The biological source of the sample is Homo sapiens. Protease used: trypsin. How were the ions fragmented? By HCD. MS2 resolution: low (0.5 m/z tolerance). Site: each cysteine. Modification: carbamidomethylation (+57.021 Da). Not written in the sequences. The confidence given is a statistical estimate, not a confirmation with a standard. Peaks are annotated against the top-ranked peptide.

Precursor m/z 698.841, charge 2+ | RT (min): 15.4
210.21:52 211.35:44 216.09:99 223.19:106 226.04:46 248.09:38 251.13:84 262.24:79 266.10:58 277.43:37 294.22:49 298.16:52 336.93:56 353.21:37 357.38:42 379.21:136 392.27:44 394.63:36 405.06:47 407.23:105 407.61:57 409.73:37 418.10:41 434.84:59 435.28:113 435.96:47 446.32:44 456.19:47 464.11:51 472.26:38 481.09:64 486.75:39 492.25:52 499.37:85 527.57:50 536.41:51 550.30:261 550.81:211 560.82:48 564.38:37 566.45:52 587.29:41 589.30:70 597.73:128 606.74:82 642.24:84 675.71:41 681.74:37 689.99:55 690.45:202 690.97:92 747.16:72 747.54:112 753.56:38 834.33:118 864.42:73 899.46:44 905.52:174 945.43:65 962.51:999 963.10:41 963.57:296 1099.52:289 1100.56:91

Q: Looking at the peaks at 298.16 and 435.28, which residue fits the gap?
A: Peak-to-peak difference 137.12; matches histidine (H), residue mass 137.06.

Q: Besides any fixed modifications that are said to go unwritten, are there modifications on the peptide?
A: Modifications to report: none.

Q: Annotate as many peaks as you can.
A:
y2 +SR	262.24
y5 +STH	587.29
y6 +C	747.54
y7 +S	834.33
y8 +A	905.52
y9 +G	962.51
y10 +H	1099.52
y10²⁺	550.30
y11²⁺ +L	606.74
y12²⁺ +A	642.24
b3 +LAL	298.16
b4 +H	435.28
b5 +G	492.25
y9-NH3	945.43
a4	407.23
y10 isotope	1100.56

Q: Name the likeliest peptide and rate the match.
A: LALHGASCSTHSR [0.99]

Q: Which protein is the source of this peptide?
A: Ubiquitin carboxyl-terminal hydrolase 54 (USP54, Q70EL1), residues 832 to 844.

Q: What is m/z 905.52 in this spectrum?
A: That peak, m/z 905.52, is y8: the last 8 residues (ASCSTHSR), charge 1+.

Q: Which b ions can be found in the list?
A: b3, b4 and b5.

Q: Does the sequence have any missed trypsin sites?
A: The peptide contains none.